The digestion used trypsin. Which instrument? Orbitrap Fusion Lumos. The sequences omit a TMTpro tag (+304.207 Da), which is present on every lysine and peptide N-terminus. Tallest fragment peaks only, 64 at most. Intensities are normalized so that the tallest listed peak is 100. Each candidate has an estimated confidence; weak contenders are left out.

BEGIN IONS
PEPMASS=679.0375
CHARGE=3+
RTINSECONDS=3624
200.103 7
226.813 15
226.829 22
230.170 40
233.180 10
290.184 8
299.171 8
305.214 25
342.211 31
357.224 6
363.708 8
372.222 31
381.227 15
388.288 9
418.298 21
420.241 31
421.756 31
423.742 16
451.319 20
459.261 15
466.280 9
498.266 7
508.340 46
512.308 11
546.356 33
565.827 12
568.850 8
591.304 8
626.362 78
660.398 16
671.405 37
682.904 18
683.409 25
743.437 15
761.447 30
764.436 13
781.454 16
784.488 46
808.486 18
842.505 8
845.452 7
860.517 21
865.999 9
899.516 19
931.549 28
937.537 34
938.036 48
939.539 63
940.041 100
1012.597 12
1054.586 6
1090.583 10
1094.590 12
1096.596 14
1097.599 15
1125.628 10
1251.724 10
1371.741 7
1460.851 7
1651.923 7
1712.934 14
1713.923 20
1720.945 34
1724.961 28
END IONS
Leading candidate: LQHYAATTPIVDM[+15.9949]VR (prob. 0.90)
PTMs: oxidation on M13
Elemental formula: C84[13C]7H148N22[15N]2O26S
Mass error: +0.7 ppm
Explained intensity: 16%
Cleavages seen: 6 of 14
Order taken from the database: A6-T8, P9-R15
What each peak is: whole tag 305.214, b3++ 342.211, y3-CH4SO+ 357.224, b1+ 418.298, b4++ 423.742, b5++ 459.261, b2+ 546.356, b3+ 683.409, y7-CH4SO+ 781.454, y7+ 845.452, y10-CH4SO+ 1054.586, y11-CH4SO+ 1125.628
Probable co-eluting peptide: DGNKLDLYGK (3+), giving y1+ 451.319, y2+ 508.340, b3+ 591.304, y3+ 671.405, y4+ 784.488, y5+ 899.516, y6+ 1012.597, b6+ 1251.724